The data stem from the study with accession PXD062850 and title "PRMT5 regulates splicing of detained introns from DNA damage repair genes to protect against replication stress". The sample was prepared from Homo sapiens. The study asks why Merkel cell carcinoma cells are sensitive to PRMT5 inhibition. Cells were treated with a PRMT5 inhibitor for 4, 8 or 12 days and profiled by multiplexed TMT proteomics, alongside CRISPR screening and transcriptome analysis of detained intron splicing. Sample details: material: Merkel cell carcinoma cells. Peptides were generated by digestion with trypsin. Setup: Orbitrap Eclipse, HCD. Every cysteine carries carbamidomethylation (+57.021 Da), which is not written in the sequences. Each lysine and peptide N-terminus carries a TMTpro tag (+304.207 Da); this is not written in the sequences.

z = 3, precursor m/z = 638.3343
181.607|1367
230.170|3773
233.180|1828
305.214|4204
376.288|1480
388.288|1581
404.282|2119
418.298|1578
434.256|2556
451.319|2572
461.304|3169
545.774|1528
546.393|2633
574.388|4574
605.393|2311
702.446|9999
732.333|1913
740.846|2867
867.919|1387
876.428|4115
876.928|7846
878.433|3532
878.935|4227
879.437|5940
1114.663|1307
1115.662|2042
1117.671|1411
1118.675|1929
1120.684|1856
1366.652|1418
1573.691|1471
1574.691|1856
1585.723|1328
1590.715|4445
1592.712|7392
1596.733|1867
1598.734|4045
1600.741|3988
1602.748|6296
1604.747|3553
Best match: ELFESSTNNNK with a sodium ion in place of a proton (+21.982 Da); the site is not settled - 25%; EPASCCAERPK - 10%
The evidence is split between these peptides.
Precursor neutral mass: 1911.981 Da
Assigned peaks (best match):
181.607|1367 = unassigned
230.170|3773 = unassigned
233.180|1828 = unassigned
305.214|4204 = intact tag
376.288|1480 = unassigned
388.288|1581 = unassigned
404.282|2119 = unassigned
418.298|1578 = unassigned
434.256|2556 = b1
451.319|2572 = y1
461.304|3169 = unassigned
545.774|1528 = unassigned
546.393|2633 = unassigned
574.388|4574 = unassigned
605.393|2311 = unassigned
702.446|9999 = unassigned
732.333|1913 = unassigned
740.846|2867 = unassigned
867.919|1387 = unassigned
876.428|4115 = unassigned
876.928|7846 = unassigned
878.433|3532 = unassigned
878.935|4227 = unassigned
879.437|5940 = unassigned
1114.663|1307 = unassigned
1115.662|2042 = unassigned
1117.671|1411 = unassigned
1118.675|1929 = unassigned
1120.684|1856 = unassigned
1366.652|1418 = y9
1573.691|1471 = unassigned
1574.691|1856 = unassigned
1585.723|1328 = unassigned
1590.715|4445 = unassigned
1592.712|7392 = unassigned
1596.733|1867 = unassigned
1598.734|4045 = unassigned
1600.741|3988 = unassigned
1602.748|6296 = unassigned
1604.747|3553 = unassigned